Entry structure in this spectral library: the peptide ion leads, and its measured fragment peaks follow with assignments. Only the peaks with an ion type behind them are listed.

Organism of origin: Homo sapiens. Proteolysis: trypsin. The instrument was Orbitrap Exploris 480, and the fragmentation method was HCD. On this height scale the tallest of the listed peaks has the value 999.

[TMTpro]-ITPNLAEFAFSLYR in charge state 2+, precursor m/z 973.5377
```text
#1 120.081/512 "imm(F)"
#2 136.076/248 "imm(Y)"
#3 175.119/434 "y1"
#4 305.214/465 "cleaved tag"
#5 321.156/96 "y2-NH3"
#6 390.303/493 "a1"
#7 418.298/999 "b1"
#8 519.345/515 "b2"
#9 730.442/122 "b4"
#10 843.526/92 "b5"
#11 903.469/229 "y7"
#12 1032.512/120 "y8"
#13 1043.606/126 "b7"
#14 1103.550/137 "y9"
#15 1104.555/156 "y9 13C"
#16 1427.730/370 "y12"
#17 1528.779/230 "y13"
```
Est. probability: 0.99

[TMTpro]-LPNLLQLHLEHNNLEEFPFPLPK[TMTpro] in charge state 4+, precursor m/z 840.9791
```text
#1 110.071/102 "imm(H)"
#2 120.081/408 "imm(F)"
#3 183.149/264 "internal PL-CO"
#4 211.144/135 "internal PL"
#5 217.133/136 "internal FP-CO"
#6 245.128/125 "internal FP"
#7 274.689/186 "y2^2"
#8 305.214/135 "cleaved tag"
#9 418.298/238 "b1"
#10 451.319/332 "y1"
#11 548.372/999 "y2"
#12 576.335/83 "b12^3"
#13 614.349/262 "b13^3"
#14 629.393/124 "b3"
#15 695.057/134 "b15^3"
#16 738.072/93 "b16^3"
#17 742.479/90 "b4"
#18 758.509/324 "y4"
#19 921.020/108 "b13^2"
#20 977.560/79 "b14^2"
#21 1106.605/153 "b16^2"
```
Est. probability: 0.99

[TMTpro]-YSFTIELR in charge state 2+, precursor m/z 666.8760
```text
#1 112.087/81 "imm(R-NH3)"
#2 120.081/365 "imm(F)"
#3 136.075/276 "imm(Y)"
#4 158.092/206 "y1-NH3"
#5 175.119/707 "y1"
#6 271.176/155 "y2-NH3"
#7 288.202/999 "y2"
#8 305.214/476 "cleaved tag"
#9 440.282/153 "a1"
#10 468.277/143 "b1"
#11 555.308/167 "b2"
#12 657.871/101 "p-H2O^2"
#13 702.377/230 "b3"
#14 778.443/87 "y6"
#15 785.414/202 "b4-H2O"
#16 803.425/428 "b4"
#17 865.476/230 "y7"
#18 916.505/185 "b5"
#19 1045.550/303 "b6"
```
Est. probability: 0.99